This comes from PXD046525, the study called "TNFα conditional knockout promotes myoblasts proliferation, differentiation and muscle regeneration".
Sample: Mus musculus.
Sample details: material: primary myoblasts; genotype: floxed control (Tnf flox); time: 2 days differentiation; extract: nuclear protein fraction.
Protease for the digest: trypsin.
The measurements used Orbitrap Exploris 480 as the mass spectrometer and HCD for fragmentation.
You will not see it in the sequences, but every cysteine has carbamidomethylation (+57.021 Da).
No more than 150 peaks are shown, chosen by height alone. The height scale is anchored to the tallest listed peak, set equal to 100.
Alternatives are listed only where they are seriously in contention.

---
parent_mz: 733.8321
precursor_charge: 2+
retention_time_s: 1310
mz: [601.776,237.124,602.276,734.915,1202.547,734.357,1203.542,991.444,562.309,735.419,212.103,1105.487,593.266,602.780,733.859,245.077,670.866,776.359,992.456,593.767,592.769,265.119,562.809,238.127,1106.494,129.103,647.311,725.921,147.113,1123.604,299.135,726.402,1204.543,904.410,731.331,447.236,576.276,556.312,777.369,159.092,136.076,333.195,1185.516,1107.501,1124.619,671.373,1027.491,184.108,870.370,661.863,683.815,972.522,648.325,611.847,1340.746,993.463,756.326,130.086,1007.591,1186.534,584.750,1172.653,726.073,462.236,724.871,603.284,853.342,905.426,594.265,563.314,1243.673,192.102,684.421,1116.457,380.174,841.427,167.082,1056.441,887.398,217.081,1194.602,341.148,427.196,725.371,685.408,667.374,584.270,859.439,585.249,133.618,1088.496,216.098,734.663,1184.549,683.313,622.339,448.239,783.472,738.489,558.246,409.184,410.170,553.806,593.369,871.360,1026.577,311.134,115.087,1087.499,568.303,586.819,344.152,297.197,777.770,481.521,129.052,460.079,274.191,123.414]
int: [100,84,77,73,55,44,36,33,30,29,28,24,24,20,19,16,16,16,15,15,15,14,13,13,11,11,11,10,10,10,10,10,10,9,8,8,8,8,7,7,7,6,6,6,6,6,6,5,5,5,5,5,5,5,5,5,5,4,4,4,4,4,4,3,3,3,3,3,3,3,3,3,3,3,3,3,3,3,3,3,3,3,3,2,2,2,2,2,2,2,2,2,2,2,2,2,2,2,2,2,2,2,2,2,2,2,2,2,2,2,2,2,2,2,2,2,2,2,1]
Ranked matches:
* TYPNSQEAENWK (firm)
PTMs: none | Chemical formula: C64H91N17O23 | Error: +1.5 ppm | Matched intensity: 61% | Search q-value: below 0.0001 | Organism: Mus musculus | Order not fixed by the main ion series: none
Interpreted peaks: 601.776 y10++, 237.124 a2+, 602.276 y10++ iso1, 1202.547 y10+, 1203.542 y10+ iso1, 991.444 y8+, 212.103 int(PN), 1105.487 y9+, 593.266 y10-NH3++, 602.780 y10++ iso2, 776.359 y6+, 992.456 y8+ iso1, 593.767 y10-NH3++ iso1, 592.769 y10-H2O++, 265.119 b2+, 238.127 a2+ iso1, 1106.494 y9+ iso1, 129.103 y1-H2O+, 647.311 y5+, 147.113 y1+, 299.135 int(PNS), 1204.543 y10+ iso2, 904.410 y7+, 447.236 y3+, 576.276 y4+, 777.369 y6+ iso1, 159.092 Imm-W, 136.076 Imm-Y, 333.195 y2+, 1185.516 y10-NH3+, 1107.501 y9+ iso2, 184.108 int(PN-CO), 993.463 y8+ iso2, 130.086 y1-NH3+, 603.284 y10++ iso3, 594.265 y10-NH3++ iso2, 1116.457 b10-H2O+, 380.174 y6-NH3++, 887.398 y7-NH3+, 427.196 int(PNSQ), 1088.496 y9-H2O+ iso1, 216.098 int(SQ), 1184.549 y10-H2O+, 683.313 y11++, 448.239 y3+ iso1, 1087.499 y9-H2O+